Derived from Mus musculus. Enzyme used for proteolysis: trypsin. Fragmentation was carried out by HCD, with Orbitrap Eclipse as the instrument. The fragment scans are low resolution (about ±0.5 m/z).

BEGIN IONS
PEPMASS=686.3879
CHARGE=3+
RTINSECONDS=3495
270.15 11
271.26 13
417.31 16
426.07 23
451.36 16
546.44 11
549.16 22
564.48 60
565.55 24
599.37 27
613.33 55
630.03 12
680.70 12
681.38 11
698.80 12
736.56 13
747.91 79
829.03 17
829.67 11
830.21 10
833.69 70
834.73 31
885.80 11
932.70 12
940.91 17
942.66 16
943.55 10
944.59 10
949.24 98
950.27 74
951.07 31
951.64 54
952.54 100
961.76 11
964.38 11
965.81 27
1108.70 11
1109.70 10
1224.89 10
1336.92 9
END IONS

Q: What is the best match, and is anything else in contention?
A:
  [TMTpro]-LRFEVFQPGDYIIR: 0.99

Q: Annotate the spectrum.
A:
564.48  y4
736.56  y6
833.69  y7
417.31  y7++
961.76  y8
1108.70  y9
1336.92  y11
426.07  b4++
549.16  b6++
1224.89  b7
613.33  b7++
747.91  b10++
829.03  b11++
885.80  b12++
271.26  y2-NH3
932.70  b5-NH3
680.70  prec-H2O+++
565.55  y4 13C
834.73  y7 13C

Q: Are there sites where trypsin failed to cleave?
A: 1, on the C-terminal side of R2.

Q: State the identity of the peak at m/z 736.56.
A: Assignment for m/z 736.56: y6, i.e. the last 6 residues (GDYIIR), charge 1+.

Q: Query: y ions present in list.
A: y4, y6, y7, y8, y9 and y11.

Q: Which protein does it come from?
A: Potassium/sodium hyperpolarization-activated cyclic nucleotide-gated channel 1 (Hcn1, O88704), residues 480 to 493 (shared; other genes: 1).